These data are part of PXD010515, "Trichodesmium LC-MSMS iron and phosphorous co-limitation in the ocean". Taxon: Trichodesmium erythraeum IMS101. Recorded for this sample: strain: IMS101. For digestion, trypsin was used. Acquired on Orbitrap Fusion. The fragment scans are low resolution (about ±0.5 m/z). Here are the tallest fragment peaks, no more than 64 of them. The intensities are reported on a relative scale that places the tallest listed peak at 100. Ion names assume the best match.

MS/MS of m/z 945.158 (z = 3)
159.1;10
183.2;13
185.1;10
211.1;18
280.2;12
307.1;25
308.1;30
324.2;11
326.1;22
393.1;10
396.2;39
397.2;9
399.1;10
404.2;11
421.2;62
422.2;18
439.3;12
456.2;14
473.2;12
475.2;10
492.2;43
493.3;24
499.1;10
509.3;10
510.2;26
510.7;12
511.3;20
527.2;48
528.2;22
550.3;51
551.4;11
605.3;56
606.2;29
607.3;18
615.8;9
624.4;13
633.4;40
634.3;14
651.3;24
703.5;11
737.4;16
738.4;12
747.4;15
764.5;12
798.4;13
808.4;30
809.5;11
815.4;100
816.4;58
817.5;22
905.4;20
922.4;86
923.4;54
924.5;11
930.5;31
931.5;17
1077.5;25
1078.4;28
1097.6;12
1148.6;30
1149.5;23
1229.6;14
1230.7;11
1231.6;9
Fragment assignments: 307.1 (y2), 421.2 (y3), 211.1 (y3^2), 492.2 (y4), 605.3 (y5), 815.4 (y7), 930.5 (y8), 1077.5 (y9), 1148.6 (y10), 399.1 (b3), 456.2 (b4), 527.2 (b5), 624.4 (b6), 808.4 (b8), 922.4 (b9), 1229.6 (b12), 404.2 (y3-NH3), 475.2 (y4-NH3), 798.4 (y7-NH3), 905.4 (b9-NH3), 185.1 (a2), 510.2 (b10^2 or b5-NH3), 737.4 (b7 or y13-H2O^2), 159.1 (immonium W), 422.2 (y3+i), 528.2 (b5+i), 809.5 (b8+i), 816.4 (y7+i), 923.4 (b9+i), 931.5 (y8+i), 1149.5 (y10+i), 1230.7 (b12+i)
Peptide candidates:
1) DPWGAPLANPPLLETLAFDPILANC[+57.0215]K: 0.99
PTMs: carbamidomethylation on C25 | Elemental formula: C131H201N31O37S | Organism: Trichodesmium erythraeum